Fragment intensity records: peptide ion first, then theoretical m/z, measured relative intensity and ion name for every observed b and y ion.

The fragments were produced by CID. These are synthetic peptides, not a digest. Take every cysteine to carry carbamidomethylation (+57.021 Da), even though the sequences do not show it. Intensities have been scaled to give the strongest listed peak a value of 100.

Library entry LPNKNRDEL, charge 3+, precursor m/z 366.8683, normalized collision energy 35
419.7301 [3%] "b_7(2+)"
444.7303 [8%] "y_7(2+)"
484.2514 [11%] "b_8(2+)"
493.2567 [100%] "y_8(2+)"

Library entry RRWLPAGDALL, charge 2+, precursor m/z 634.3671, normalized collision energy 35
313.2095 [1%] "b_2"
419.2458 [1%] "b_7(2+)"
476.7592 [100%] "b_8(2+)"
499.2888 [1%] "b_3"
512.2778 [9%] "b_9(2+)"
556.3166 [1%] "y_10(2+)"
568.8198 [13%] "b_10(2+)"
612.3729 [5%] "b_4"
656.3614 [4%] "y_7"

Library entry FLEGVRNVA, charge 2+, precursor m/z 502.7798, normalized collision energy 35
261.1598 [30%] "b_2"
372.7036 [6%] "y_7(2+)"
390.2024 [11%] "b_3"
408.7218 [7%] "b_7(2+)"
429.2456 [4%] "y_8(2+)"
447.2238 [4%] "b_4"
458.2560 [100%] "b_8(2+)"
459.2674 [19%] "y_4"
546.2922 [11%] "b_5"
558.3358 [5%] "y_5"
615.3573 [41%] "y_6"
702.3933 [6%] "b_6"
744.3999 [82%] "y_7"
816.4363 [10%] "b_7"
857.4839 [3%] "y_8"

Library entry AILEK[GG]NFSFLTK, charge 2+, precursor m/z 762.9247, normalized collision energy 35
248.1605 [4%] "y_2"
298.2125 [3%] "b_3"
361.2445 [7%] "y_3"
427.2551 [3%] "b_4"
508.3130 [11%] "y_4"
509.2718 [2%] "b_8(2+)"
549.8007 [11%] "y_8(2+)"
595.3450 [18%] "y_5"
614.3220 [15%] "y_9(2+)"
669.3930 [9%] "b_5"
670.8641 [100%] "y_10(2+)"
727.4061 [2%] "y_11(2+)"
742.4134 [10%] "y_6"
783.4359 [3%] "b_6"
856.4564 [30%] "y_7"
930.5043 [7%] "b_7"
1017.5364 [5%] "b_8"
1098.5942 [21%] "y_8"
1164.6047 [6%] "b_9"
1227.6368 [12%] "y_9"
1277.6888 [9%] "b_10"
1340.7208 [7%] "y_10"
1378.7366 [6%] "b_11"

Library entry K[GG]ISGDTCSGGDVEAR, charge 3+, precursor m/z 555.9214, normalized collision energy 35
175.1190 [3%] "y_1"
237.6372 [2%] "y_4(2+)"
246.1561 [11%] "y_2"
250.6450 [1%] "b_4(2+)"
295.1506 [2%] "y_5(2+)"
308.1585 [2%] "b_5(2+)"
323.6614 [2%] "y_6(2+)"
352.1721 [7%] "y_7(2+)"
356.2292 [17%] "b_2"
358.6823 [19%] "b_6(2+)"
375.1987 [47%] "y_3"
395.6881 [35%] "y_8(2+)"
438.6976 [35%] "b_7(2+)"
443.2613 [10%] "b_3"
474.2671 [39%] "y_4"
475.7035 [32%] "y_9(2+)"
482.2137 [37%] "b_8(2+)"
500.2827 [7%] "b_4"
510.7244 [46%] "b_9(2+)"
526.2273 [15%] "y_10(2+)"
539.2351 [43%] "b_10(2+)"
583.7408 [5%] "y_11(2+)"
589.2940 [26%] "y_5"
596.7486 [57%] "b_11(2+)"
612.2515 [6%] "y_12(2+)"
615.3097 [14%] "b_5"
646.3155 [100%] "y_6"
655.7675 [18%] "y_13(2+)"
703.3369 [81%] "y_7"
710.8041 [17%] "b_13(2+)"
712.3095 [28%] "y_14(2+)"
716.3574 [20%] "b_6"
746.3226 [11%] "b_14(2+)"
790.3690 [52%] "y_8"
876.3880 [17%] "b_7"
950.3996 [1%] "y_9"
963.4200 [4%] "b_8"
1020.4415 [2%] "b_9"
1077.4629 [1%] "b_10"

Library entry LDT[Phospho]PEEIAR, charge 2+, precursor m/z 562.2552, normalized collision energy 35
175.1190 [3%] "y_1"
229.1183 [12%] "b_2"
246.1561 [10%] "y_2"
357.6927 [7%] "y_6(2+)"
359.2401 [16%] "y_3"
410.1323 [48%] "b_3"
448.1997 [3%] "y_7(2+)"
488.2827 [13%] "y_4"
505.7132 [2%] "y_8(2+)"
617.3253 [6%] "y_5"
636.2277 [3%] "b_5"
714.3781 [100%] "y_6"
765.2703 [3%] "b_6"
878.3543 [2%] "b_7"
895.3921 [9%] "y_7"
949.3914 [2%] "b_8"
1010.4190 [5%] "y_8"

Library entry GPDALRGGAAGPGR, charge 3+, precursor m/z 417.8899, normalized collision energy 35
155.0815 [10%] "b_2"
165.1002 [6%] "y_3(2+)"
175.1190 [1%] "y_1"
193.6110 [3%] "y_4(2+)"
229.1295 [5%] "y_5(2+)"
232.1404 [3%] "y_2"
270.1085 [16%] "b_3"
305.6690 [5%] "b_6(2+)"
329.1932 [17%] "y_3"
334.1797 [2%] "b_7(2+)"
341.1456 [13%] "b_4"
362.6905 [5%] "b_8(2+)"
386.2146 [33%] "y_4"
398.2090 [15%] "b_9(2+)"
399.7201 [29%] "y_9(2+)"
433.7276 [12%] "b_10(2+)"
454.2296 [3%] "b_5"
456.2621 [68%] "y_10(2+)"
457.2518 [25%] "y_5"
462.2383 [7%] "b_11(2+)"
491.7807 [43%] "y_11(2+)"
528.2889 [4%] "y_6"
549.2941 [100%] "y_12(2+)"
597.8206 [1%] "y_13(2+)"
610.3307 [2%] "b_6"
642.3318 [5%] "y_8"
667.3522 [1%] "b_7"
724.3737 [2%] "b_8"
795.4108 [5%] "b_9"
866.4479 [1%] "b_10"

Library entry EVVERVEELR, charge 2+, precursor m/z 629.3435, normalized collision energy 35
229.1183 [5%] "b_2"
288.2030 [100%] "y_2"
401.2325 [30%] "y_6(2+)"
417.2456 [18%] "y_3"
457.2293 [7%] "b_4"
465.7538 [1%] "y_7(2+)"
485.7456 [2%] "b_8(2+)"
515.2880 [3%] "y_8(2+)"
546.2882 [9%] "y_4"
564.8222 [37%] "y_9(2+)"
613.3304 [13%] "b_5"
645.3566 [12%] "y_5"
712.3988 [3%] "b_6"
801.4577 [2%] "y_6"
841.4414 [24%] "b_7"
970.4840 [98%] "b_8"
1083.5681 [13%] "b_9"

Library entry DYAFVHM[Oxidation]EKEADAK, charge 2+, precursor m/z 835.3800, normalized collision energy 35
279.0975 [15%] "b_2"
333.1768 [8%] "y_3"
350.1347 [31%] "b_3"
404.2140 [15%] "y_4"
497.2031 [31%] "b_4"
533.2566 [15%] "y_5"
537.7479 [23%] "y_9(2+)"
587.2820 [15%] "y_10(2+)"
596.2715 [15%] "b_5"
661.3515 [62%] "y_6"
696.3348 [38%] "y_12(2+)"
726.8087 [54%] "b_12(2+)"
733.3304 [38%] "b_6"
762.3272 [31%] "b_13(2+)"
777.8665 [100%] "y_13(2+)"
790.3941 [23%] "y_7"
880.3658 [15%] "b_7"
937.4295 [31%] "y_8"
1009.4084 [23%] "b_8"
1074.4884 [100%] "y_9"
1137.5034 [15%] "b_9"
1173.5569 [31%] "y_10"
1266.5459 [15%] "b_10"
1320.6252 [8%] "y_11"
1337.5830 [15%] "b_11"
1452.6100 [100%] "b_12"

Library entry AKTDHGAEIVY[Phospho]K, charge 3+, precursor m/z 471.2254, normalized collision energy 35
147.1128 [2%] "y_1"
200.1394 [11%] "b_2"
245.1091 [2%] "y_3(2+)"
277.1401 [7%] "b_5(2+)"
301.1870 [5%] "b_3"
305.6508 [7%] "b_6(2+)"
341.1694 [12%] "b_7(2+)"
366.1724 [1%] "y_5(2+)"
390.1425 [21%] "y_2"
401.6909 [1%] "y_6(2+)"
405.6907 [25%] "b_8(2+)"
416.2140 [2%] "b_4"
430.2017 [4%] "y_7(2+)"
462.2327 [24%] "b_9(2+)"
489.2109 [47%] "y_3"
498.7311 [19%] "y_8(2+)"
511.7669 [7%] "b_10(2+)"
553.2729 [12%] "b_5"
556.2446 [6%] "y_9(2+)"
602.2949 [30%] "y_4"
606.7684 [100%] "y_10(2+)"
610.2944 [4%] "b_6"
633.2817 [2%] "b_11(2+)"
670.8159 [5%] "y_11(2+)"
681.3315 [4%] "b_7"
731.3375 [11%] "y_5"
802.3746 [5%] "y_6"
810.3741 [6%] "b_8"
859.3961 [10%] "y_7"
923.4581 [1%] "b_9"

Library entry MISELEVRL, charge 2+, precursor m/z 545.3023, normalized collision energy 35
245.1318 [25%] "b_2"
288.2030 [11%] "y_2"
332.1638 [5%] "b_3"
387.2714 [13%] "y_3"
423.2400 [6%] "y_7(2+)"
461.2065 [7%] "b_4"
479.7549 [74%] "b_8(2+)"
516.3140 [26%] "y_4"
574.2905 [7%] "b_5"
629.3981 [17%] "y_5"
703.3331 [5%] "b_6"
758.4407 [8%] "y_6"
802.4015 [6%] "b_7"
845.4727 [100%] "y_7"
958.5568 [8%] "y_8"